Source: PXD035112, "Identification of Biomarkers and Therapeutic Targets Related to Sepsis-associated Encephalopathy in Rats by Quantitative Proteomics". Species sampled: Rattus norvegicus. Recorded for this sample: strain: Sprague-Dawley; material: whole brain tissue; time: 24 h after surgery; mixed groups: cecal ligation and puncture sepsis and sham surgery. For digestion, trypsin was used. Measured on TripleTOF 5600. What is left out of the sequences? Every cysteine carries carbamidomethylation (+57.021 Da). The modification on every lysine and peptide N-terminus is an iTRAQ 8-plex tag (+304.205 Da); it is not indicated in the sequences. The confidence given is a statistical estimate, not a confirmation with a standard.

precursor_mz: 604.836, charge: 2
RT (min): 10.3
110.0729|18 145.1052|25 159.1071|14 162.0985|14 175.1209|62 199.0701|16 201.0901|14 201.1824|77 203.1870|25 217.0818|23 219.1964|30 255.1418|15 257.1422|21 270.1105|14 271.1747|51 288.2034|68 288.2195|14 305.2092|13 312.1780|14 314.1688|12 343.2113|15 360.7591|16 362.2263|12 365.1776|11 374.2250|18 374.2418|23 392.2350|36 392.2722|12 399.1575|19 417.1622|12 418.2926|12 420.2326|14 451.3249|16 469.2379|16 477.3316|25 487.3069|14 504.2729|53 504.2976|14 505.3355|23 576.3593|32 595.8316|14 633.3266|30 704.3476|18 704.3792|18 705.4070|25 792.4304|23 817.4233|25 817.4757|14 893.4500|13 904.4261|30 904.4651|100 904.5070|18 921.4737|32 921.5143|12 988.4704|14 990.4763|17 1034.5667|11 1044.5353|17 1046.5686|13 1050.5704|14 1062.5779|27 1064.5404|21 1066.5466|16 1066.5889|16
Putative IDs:
- SLAESELR (high)
Modified residues: only the fixed ones | Theoretical neutral mass: 1207.6715 Da | Matched intensity: 34% | Backbone bonds with an ion: 6 of 7 | Protein: AMP deaminase 2 (Ampd2, Q02356) | Protein positions: 79-86 | Precursor neutral mass: 1207.657 Da
Peaks accounted for:
110.0729|18(none) 145.1052|25(none) 159.1071|14(none) 162.0985|14(none) 175.1209|62(y(1)) 199.0701|16(none) 201.0901|14(none) 201.1824|77(none) 203.1870|25(none) 217.0818|23(none) 219.1964|30(none) 255.1418|15(none) 257.1422|21(none) 270.1105|14(none) 271.1747|51(y(2)-NH3) 288.2034|68(y(2)) 288.2195|14(none) 305.2092|13(intact tag) 312.1780|14(none) 314.1688|12(int(LAE)) 343.2113|15(none) 360.7591|16(none) 362.2263|12(none) 365.1776|11(none) 374.2250|18(none) 374.2418|23(none) 392.2350|36(none) 392.2722|12(none) 399.1575|19(none) 417.1622|12(int(AESE)) 418.2926|12(none) 420.2326|14(none) 451.3249|16(none) 469.2379|16(none) 477.3316|25(a(2)) 487.3069|14(none) 504.2729|53(y(4)) 504.2976|14(none) 505.3355|23(b(2)) 576.3593|32(b(3)) 595.8316|14(p-H2O++) 633.3266|30(y(5)) 704.3476|18(y(6)) 704.3792|18(none) 705.4070|25(b(4)) 792.4304|23(b(5)) 817.4233|25(none) 817.4757|14(none) 893.4500|13(none) 904.4261|30(none) 904.4651|100(none) 904.5070|18(none) 921.4737|32(b(6)) 921.5143|12(none) 988.4704|14(none) 990.4763|17(none) 1034.5667|11(b(7)) 1044.5353|17(none) 1046.5686|13(none) 1050.5704|14(none) 1062.5779|27(none) 1064.5404|21(none) 1066.5466|16(none) 1066.5889|16(none)